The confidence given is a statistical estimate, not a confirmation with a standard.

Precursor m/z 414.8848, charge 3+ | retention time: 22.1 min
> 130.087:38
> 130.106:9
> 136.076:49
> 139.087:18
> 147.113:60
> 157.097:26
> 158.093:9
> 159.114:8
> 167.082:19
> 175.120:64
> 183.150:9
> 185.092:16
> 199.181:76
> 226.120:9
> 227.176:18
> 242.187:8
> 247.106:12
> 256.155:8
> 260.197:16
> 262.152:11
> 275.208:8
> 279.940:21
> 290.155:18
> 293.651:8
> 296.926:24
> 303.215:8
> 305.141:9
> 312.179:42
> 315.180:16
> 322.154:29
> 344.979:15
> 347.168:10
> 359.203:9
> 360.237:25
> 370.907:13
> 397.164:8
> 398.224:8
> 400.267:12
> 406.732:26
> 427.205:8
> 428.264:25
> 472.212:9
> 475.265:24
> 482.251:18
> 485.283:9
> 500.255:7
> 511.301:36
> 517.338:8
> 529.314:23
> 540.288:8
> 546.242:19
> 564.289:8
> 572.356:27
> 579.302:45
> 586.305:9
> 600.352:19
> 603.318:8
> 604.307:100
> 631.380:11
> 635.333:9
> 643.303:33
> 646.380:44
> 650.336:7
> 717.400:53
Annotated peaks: 175.120 = y1 +R | 312.179 = y2 +H | 546.242 = y4 +SM[Oxidation] | 643.303 = y5 +P | 322.154 = y5^2 | 315.180 = b3 +RAS | 158.093 = b3^2 | 428.264 = b4 +I | 529.314 = b5 +T | 600.352 = b6 +A | 482.251 = y4-64 | 579.302 = y5-64 | 290.155 = y5-64^2 | 650.336 = y6-64 | 511.301 = b5-18 | 256.155 = b5-18^2 | 400.267 = a4 | 572.356 = a6
Interpretation: RASITAPSM[Oxidation]HR, confident, 99%
Chemical formula: C50H87N19O16S; Monoisotopic mass: 1241.6299 Da; Explained intensity: 33%; Bonds covered: 7 of 10; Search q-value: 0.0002; Protein match: D-beta-hydroxybutyrate dehydrogenase, mitochondrial (A0A8R2M7P5); Protein positions: 9-19; Species: Bombyx mori

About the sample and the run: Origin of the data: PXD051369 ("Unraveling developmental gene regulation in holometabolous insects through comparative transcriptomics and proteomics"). The sample is from Bombyx mori. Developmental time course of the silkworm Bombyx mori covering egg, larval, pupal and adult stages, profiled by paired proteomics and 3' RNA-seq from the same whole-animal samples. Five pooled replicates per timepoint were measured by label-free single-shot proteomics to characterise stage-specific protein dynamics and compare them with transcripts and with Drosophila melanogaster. Recorded for this sample: material: whole animal; time: pupa, day 3 post-pupation; stage: pupa. Cleaved with trypsin. Instrument: Orbitrap Exploris 480; fragmentation: HCD.